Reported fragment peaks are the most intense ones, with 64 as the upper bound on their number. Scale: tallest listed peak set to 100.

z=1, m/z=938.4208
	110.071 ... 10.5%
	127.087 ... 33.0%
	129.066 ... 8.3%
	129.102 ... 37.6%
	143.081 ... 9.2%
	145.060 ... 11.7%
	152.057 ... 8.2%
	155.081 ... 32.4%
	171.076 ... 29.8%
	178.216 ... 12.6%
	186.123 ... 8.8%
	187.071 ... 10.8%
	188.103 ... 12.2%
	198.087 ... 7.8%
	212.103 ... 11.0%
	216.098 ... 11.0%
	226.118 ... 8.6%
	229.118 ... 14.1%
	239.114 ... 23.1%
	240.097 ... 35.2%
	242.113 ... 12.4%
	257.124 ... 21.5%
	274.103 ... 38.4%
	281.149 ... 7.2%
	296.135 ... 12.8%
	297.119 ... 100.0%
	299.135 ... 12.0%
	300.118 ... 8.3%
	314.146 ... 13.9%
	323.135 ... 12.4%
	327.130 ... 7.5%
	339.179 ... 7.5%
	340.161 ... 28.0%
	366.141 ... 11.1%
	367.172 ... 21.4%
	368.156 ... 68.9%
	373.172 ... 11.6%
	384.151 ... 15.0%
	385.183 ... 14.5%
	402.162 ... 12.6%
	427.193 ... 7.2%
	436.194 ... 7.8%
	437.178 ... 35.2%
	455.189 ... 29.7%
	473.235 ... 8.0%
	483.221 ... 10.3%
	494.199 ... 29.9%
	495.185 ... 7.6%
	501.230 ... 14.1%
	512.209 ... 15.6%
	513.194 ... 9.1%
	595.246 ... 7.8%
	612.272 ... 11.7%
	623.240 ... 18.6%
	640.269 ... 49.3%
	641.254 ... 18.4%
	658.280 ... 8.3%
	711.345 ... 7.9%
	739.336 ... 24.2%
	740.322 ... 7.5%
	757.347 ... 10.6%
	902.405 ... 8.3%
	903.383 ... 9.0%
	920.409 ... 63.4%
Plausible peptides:
#1 QQGASGEVY (prob. 99%)
Bond coverage: 5 of 8
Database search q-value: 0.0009
Protein match: Interferon regulatory factor 2-binding protein 2 (IRF2BP2, Q7Z5L9)
Location: 540-548
Precursor neutral mass: 937.414 Da
Residues whose order the peaks leave open: S5-E7
Identified fragments: 198.087 (int(GAS-H2O)); 216.098 (int(GAS)); 257.124 (b2); 274.103 (int(SGE)); 281.149 (y2); 314.146 (b3); 367.172 (b4-H2O); 368.156 (b4-NH3); 373.172 (int(SGEV)); 385.183 (b4); 455.189 (b5-NH3); 512.209 (b6-NH3); 640.269 (b7-H2O); 641.254 (b7-NH3); 658.280 (b7); 739.336 (b8-H2O); 740.322 (b8-NH3); 757.347 (b8); 920.409 (prec-H2O)

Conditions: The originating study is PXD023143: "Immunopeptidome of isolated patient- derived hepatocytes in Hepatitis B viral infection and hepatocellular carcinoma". Material from Homo sapiens was analysed. Conditions of this sample: extract: HLA-I bound peptides (immunoprecipitation). The samples were not digested with a protease. These are HCD spectra acquired on Orbitrap Fusion Lumos.